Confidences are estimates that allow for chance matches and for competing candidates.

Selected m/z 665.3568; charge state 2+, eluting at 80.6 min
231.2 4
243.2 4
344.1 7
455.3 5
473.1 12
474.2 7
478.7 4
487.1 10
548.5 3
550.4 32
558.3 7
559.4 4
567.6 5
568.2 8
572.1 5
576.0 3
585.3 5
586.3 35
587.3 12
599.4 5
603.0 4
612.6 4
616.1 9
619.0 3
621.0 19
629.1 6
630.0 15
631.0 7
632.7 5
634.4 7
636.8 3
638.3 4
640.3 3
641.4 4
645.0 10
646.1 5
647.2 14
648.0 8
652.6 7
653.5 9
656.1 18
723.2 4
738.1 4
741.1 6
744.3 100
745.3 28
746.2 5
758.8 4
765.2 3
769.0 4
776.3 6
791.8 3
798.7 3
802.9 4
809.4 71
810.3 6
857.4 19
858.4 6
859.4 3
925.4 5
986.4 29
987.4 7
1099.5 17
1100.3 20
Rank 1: VMIELPEIETR
Match confidence: low, 50%
Not ruled out: VMIELPELETR - low, 50%
Measured neutral mass: 1328.699 Da
Assignments (best match): b2 at 231.2, b3 at 344.1, b4-H2O at 455.3, b4 at 473.1, y9 2+ at 550.4, a5 at 558.3, b5-H2O at 568.2, b5 at 586.3, b5 M+1 at 587.3, y10 2+ at 616.1, y5 at 647.2, prec-H2O 2+ at 656.1, y6 at 744.3, y6 M+1 at 745.3, y7 at 857.4, y7 M+1 at 858.4, b8 at 925.4, y8 at 986.4, y8 M+1 at 987.4, y9 at 1099.5

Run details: The sample was prepared from Pieris rapae rapae. Sample conditions: health: wild-caught adult male. The digesting enzyme was trypsin. The mass spectrometer used was Orbitrap Fusion Lumos, with CID as the fragmentation method. Low-resolution MS/MS; allow 0.5 m/z on fragment masses.